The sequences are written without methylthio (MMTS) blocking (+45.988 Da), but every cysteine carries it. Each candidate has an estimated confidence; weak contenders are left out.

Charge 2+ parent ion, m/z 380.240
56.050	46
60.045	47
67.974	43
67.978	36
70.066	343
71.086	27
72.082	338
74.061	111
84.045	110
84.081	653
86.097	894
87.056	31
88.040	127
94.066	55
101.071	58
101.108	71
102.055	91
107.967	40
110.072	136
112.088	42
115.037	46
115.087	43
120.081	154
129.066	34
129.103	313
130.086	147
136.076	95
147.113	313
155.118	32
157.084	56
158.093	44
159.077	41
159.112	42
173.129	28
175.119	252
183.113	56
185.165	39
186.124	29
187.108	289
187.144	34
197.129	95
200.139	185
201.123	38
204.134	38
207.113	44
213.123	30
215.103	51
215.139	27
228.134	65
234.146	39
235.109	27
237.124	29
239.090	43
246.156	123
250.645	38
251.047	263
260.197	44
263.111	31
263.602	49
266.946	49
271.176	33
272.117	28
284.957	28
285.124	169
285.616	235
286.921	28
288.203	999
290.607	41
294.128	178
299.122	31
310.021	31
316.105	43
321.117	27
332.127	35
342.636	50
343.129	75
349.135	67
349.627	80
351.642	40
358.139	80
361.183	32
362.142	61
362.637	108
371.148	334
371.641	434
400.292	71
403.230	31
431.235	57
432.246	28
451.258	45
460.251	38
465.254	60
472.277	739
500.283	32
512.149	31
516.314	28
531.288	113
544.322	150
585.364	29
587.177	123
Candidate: SISLALR
Confidence: 20%
Alternatives: SLTGLIR, probability 10%; SLGLTIR, probability 5%; SLGLTLR, probability 5%; none of these, probability 60%
Matched peaks (top candidate): y2 at 288.203, L/I immonium at 86.097, b5 at 472.277, y1 at 175.119, b2-H2O at 183.113, a1 at 60.045, y1-NH3 at 158.093, R-NH3 immonium at 112.088, b2 at 201.123, y2-NH3 at 271.176, b6 at 585.364, a2 at 173.129

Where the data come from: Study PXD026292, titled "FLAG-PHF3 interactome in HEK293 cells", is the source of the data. Sample source (organism): Homo sapiens. Sample details: strain: HEK293T; material: cells (anti-FLAG immunoprecipitate); treatment: empty vector control; time: 48 h after transfection; extract: glycine eluate, trypsin digest. Digest: trypsin. Note that the data were acquired on Q Exactive with HCD fragmentation.